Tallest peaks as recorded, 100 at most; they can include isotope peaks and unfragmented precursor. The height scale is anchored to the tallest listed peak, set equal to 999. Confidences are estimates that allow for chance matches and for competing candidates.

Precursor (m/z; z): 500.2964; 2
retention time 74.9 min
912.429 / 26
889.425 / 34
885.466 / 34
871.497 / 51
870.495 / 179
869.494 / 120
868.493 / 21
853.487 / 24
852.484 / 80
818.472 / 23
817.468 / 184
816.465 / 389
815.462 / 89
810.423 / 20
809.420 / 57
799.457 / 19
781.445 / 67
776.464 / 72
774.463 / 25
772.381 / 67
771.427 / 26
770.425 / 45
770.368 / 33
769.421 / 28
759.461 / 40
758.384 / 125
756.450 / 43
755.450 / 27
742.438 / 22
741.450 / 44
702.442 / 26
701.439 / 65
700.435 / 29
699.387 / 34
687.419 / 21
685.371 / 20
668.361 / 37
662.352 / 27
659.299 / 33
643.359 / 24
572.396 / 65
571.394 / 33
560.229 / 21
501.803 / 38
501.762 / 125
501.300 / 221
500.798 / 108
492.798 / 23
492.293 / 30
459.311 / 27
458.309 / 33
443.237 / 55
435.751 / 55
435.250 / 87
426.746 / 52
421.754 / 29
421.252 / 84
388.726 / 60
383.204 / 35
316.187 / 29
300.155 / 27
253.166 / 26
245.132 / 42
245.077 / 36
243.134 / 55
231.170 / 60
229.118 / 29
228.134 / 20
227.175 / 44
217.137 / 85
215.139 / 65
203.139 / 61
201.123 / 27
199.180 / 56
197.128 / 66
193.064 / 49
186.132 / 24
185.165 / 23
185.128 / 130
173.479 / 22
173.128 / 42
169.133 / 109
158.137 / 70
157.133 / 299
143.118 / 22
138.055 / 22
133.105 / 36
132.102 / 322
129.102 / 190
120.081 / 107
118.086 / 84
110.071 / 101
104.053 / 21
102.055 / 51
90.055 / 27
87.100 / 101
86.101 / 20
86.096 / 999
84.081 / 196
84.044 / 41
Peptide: ALDELRAVI
Assignment confidence: 0.98
Modifications: none
Theoretical neutral mass: 998.5760 Da
Precursor mass error: +2.2 ppm
Intensity explained: 33%
Protein: Class E basic helix-loop-helix protein 22 (BHLHE22, Q8NFJ8)
Residues: 261-269
Observed mass: 998.578 Da
Stretches of unproven order: A1-L2, R6-A7
Peak labels: 84.04: imm. E-H2O, 86.10: imm. L/I, 87.10: imm. L/I M+1, 102.06: imm. E, 132.10: y1, 133.11: y1 M+1, 157.13: a2, 158.14: a2 M+1, 185.13: b2, 186.13: b2 M+1, 231.17: y2, 300.16: b3, 458.31: y4, 571.39: y5, 700.44: y6, 769.42: b7, 815.46: y7, 868.49: b8

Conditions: Origin (species): Homo sapiens. Experimental condition: run type: fraction series; strain: SK-N-MC expressing HLA-A*02:01; material: cells; health: Ewing sarcoma; treatment: interferon gamma; dose: 100 IU/mL; time: 24 h; extract: HLA class I peptides (bb7.2 immunoprecipitation); fraction: 5. Protease: none. These are HCD spectra acquired on Orbitrap Fusion.